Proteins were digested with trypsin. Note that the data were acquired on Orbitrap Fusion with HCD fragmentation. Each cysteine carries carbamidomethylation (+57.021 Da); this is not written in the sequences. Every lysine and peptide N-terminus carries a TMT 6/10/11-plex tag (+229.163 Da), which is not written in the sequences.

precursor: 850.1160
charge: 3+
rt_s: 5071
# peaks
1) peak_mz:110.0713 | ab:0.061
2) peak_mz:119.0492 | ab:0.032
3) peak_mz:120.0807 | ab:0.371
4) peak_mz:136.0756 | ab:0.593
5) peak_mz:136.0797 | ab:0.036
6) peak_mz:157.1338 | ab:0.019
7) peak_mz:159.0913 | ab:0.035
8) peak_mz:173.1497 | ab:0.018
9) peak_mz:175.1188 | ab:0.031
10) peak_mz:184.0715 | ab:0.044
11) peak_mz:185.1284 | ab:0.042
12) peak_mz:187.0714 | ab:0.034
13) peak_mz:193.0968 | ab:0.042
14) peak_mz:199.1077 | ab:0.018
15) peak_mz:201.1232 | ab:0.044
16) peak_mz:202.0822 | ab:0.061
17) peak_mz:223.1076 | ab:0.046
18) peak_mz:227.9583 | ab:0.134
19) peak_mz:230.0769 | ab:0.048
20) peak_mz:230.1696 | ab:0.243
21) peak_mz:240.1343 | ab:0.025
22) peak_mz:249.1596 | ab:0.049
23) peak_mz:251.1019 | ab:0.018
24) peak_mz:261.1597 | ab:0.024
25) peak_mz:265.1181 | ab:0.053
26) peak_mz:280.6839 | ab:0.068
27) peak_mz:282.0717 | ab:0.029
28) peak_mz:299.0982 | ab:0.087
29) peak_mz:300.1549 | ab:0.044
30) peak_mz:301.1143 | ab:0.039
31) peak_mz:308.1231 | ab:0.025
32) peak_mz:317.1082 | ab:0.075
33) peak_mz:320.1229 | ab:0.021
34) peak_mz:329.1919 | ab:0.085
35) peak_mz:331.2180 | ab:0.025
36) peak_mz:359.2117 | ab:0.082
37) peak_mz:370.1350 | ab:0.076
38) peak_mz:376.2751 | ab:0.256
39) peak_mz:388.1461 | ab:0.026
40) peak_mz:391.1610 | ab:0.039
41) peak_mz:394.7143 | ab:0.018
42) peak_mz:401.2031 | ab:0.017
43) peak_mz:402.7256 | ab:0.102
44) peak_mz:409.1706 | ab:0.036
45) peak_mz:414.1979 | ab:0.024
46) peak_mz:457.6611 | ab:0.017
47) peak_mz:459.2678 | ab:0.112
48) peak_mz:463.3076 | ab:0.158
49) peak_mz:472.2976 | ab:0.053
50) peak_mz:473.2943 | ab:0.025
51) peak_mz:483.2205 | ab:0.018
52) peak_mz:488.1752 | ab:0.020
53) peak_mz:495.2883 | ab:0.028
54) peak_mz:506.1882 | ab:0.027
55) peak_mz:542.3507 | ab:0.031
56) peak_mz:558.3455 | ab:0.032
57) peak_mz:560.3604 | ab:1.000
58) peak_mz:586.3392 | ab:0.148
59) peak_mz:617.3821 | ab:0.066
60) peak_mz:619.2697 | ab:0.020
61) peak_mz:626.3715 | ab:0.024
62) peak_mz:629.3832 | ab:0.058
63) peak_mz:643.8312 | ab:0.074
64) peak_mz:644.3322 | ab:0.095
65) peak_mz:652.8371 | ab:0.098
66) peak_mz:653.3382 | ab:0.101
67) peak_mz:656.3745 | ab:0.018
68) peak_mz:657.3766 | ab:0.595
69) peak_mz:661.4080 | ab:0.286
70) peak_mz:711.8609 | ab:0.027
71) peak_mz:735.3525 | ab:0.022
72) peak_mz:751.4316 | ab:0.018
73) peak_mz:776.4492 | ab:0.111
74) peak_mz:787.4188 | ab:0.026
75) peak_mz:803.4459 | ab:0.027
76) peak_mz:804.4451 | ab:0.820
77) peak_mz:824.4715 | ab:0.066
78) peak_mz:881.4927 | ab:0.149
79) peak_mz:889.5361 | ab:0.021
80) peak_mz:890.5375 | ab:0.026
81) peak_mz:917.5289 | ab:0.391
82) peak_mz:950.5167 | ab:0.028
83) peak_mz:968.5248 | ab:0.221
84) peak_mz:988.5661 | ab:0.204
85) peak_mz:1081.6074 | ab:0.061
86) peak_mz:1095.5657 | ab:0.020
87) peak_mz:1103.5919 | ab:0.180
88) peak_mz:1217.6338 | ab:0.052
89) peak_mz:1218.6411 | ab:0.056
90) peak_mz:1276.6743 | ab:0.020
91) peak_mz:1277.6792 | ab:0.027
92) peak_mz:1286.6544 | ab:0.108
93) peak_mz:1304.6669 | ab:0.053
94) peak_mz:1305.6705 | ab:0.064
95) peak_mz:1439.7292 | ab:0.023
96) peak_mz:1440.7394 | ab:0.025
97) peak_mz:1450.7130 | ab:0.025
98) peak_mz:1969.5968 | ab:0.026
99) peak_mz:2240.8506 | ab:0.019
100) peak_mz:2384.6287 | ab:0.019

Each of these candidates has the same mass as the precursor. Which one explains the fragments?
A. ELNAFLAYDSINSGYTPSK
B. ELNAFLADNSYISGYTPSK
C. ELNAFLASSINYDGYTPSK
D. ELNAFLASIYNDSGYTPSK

ELNAFLADNSYISGYTPSK (B).

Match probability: 99%
Fragment ions: immonium F 120.08 | immonium Y 136.08 | int(LA-CO) 157.13 | int(NS-H2O) 184.07 | int(LA) 185.13 | int(AD) 187.07 | int(TP) 199.11 | int(IS) 201.12 | int(NS) 202.08 | int(SY-CO) 223.11 | int(DN) 230.08 | tag ion 230.17 | int(SY) 251.10 | int(FL) 261.16 | int(YT) 265.12 | y(3) 2+ 280.68 | int(DNS-H2O) 299.10 | int(LAD) 300.15 | int(ADN) 301.11 | int(SGY) 308.12 | int(DNS) 317.11 | a(1) 331.22 | b(1) 359.21 | y(1) 376.28 | int(ADNS) 388.15 | int(SGYT) 409.17 | int(LADN) 414.20 | y(2) 463.31 | b(2) 472.30 | y(3)-H2O 542.35 | a(3) 558.35 | y(3) 560.36 | b(3) 586.34 | a(4) 629.38 | b(4) 657.38 | y(4) 661.41 | a(5) 776.45 | b(5)-NH3 787.42 | b(5) 804.45 | y(5) 824.47 | y(6) 881.49 | a(6) 889.54 | b(6) 917.53 | y(7)-H2O 950.52 | y(7) 968.52 | b(7) 988.57 | y(8) 1081.61 | y(18) 2+ 1095.57 | b(8) 1103.59 | b(9) 1217.63 | b(9) 13C 1218.64 | a(10) 1276.67 | a(10) 13C 1277.68 | b(10)-H2O 1286.65 | b(10) 1304.67 | b(10) 13C 1305.67 | b(11)-NH3 1450.71